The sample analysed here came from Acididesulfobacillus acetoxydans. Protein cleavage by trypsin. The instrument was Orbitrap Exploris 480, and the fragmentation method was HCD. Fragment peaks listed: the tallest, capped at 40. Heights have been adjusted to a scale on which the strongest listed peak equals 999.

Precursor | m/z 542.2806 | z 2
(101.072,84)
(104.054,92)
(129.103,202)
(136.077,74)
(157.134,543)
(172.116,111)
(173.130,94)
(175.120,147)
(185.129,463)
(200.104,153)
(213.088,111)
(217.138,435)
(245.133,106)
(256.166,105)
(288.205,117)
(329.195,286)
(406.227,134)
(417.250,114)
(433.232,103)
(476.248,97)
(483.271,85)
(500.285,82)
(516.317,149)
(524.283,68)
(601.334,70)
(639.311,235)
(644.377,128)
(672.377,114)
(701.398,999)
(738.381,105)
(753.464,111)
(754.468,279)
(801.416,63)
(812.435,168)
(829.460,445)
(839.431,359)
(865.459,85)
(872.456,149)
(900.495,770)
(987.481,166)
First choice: MITVYTGNGK
Probability: 90%
Molecular formula: C47H78N12O15S
Theoretical neutral mass: 1082.5430 Da
Error: +3.3 ppm
Intensity explained: 21%
Protein: Cob(I)alamin adenosyltransferase (DEACI_2583, A0A8S0WGI3)
Species: Acididesulfobacillus acetoxydans
Neutral mass: 1082.547 Da
Fragment ions: {"M immonium": 104.054, "y(1)-H2O": 129.103, "Y immonium": 136.077, "a(2)": 217.138, "b(2)": 245.133, "y(5)": 476.248, "y(6)": 639.311, "y(7)": 738.381, "y(8)": 839.431}
Likely co-fragmented peptide: ALAQGQVELR, 2+, precursor 542.81. Ions: y(1) 175.120, b(2) 185.129, b(3) 256.166, y(2) 288.205, y(3) 417.250, y(4) 516.317, y(5) 644.377, y(6) 701.398, y(7) 829.460, y(8) 900.495